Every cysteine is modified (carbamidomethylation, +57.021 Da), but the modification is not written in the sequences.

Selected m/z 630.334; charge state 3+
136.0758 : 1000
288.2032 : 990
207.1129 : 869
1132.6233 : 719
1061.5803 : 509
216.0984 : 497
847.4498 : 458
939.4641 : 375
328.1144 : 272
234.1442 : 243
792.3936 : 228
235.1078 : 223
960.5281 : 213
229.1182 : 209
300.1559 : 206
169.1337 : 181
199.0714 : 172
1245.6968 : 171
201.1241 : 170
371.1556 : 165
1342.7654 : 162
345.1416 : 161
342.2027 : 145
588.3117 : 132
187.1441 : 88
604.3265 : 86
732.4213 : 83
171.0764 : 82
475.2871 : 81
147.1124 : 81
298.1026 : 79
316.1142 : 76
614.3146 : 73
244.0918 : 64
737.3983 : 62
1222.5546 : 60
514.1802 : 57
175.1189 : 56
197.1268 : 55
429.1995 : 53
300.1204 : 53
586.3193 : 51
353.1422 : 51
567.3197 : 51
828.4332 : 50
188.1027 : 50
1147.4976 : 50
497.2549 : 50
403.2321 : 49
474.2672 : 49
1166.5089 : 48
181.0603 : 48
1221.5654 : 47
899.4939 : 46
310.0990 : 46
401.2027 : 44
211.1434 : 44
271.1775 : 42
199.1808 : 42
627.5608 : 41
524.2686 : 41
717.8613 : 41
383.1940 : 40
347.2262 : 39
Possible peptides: {"TNEADLLATIDKEGALSK": "99%"}
Modifications: none
Bond coverage: 14 of 17
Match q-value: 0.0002
Observed mass: 1887.980 Da
Labelled peaks: 147.1124 y1, 188.1027 a2, 199.0714 b2-NH3, 201.1241 y4-NH3++, 216.0984 b2, 234.1442 y2, 298.1026 internal EAD-H2O, 300.1559 internal ADL, 316.1142 internal EAD, 328.1144 b3-NH3, 342.2027 internal DLL, 345.1416 b3, 347.2262 y3, 401.2027 internal ATID, 429.1995 internal EADL, 475.2871 y5, 514.1802 b5-NH3, 586.3193 y6-H2O, 604.3265 y6, 732.4213 y7, 737.3983 y14++, 828.4332 b16++, 847.4498 y8, 960.5281 y9, 1061.5803 y10, 1132.6233 y11, 1245.6968 y12

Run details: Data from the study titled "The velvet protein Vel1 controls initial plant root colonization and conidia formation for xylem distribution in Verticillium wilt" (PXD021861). This one is from Verticillium dahliae JR2. Sample conditions: strain: JR2; material: mycelium; medium: potato dextrose medium; time: 72 h growth; extract: GFP-Trap affinity pull-down. Digestion of the proteins employed trypsin. Acquired on Q Exactive HF. These are deconvoluted peaks, so an ion of higher charge, the precursor included, can appear at its 1+ m/z.